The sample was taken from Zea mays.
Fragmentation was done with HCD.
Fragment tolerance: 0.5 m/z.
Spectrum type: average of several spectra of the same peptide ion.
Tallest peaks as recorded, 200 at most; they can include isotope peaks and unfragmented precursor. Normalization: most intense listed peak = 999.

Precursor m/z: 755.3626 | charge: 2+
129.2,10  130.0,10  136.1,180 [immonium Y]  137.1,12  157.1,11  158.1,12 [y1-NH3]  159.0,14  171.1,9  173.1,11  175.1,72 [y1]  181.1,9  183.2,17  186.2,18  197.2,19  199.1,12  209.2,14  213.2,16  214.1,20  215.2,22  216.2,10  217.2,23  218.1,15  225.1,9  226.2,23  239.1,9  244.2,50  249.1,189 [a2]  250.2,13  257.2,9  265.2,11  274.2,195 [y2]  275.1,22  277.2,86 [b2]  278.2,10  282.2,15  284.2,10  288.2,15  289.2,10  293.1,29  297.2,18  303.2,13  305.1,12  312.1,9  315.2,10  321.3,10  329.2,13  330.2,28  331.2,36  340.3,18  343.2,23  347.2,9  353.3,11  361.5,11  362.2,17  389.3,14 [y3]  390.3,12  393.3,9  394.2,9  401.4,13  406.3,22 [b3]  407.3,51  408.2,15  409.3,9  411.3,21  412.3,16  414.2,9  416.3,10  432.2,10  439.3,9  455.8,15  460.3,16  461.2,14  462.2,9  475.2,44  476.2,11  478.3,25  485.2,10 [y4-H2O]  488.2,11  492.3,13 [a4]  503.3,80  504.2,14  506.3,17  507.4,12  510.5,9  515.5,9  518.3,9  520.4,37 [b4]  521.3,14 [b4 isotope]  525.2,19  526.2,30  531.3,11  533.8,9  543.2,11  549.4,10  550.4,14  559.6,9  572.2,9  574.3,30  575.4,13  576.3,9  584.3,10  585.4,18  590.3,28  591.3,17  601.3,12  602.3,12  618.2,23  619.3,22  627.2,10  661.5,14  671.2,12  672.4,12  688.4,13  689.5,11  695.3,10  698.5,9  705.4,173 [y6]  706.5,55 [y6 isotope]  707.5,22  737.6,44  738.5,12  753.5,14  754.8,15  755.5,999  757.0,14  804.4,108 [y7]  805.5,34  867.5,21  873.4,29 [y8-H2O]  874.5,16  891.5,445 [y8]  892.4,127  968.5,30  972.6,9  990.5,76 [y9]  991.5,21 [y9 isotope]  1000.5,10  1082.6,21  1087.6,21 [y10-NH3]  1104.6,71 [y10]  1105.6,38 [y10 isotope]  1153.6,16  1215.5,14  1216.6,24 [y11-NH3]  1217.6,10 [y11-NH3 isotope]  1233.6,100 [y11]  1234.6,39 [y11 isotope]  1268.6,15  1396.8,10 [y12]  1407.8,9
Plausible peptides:
1. LYENVSVSDNDVR, high
Formula: C63H100N18O25
Backbone bonds with an ion: 10 of 12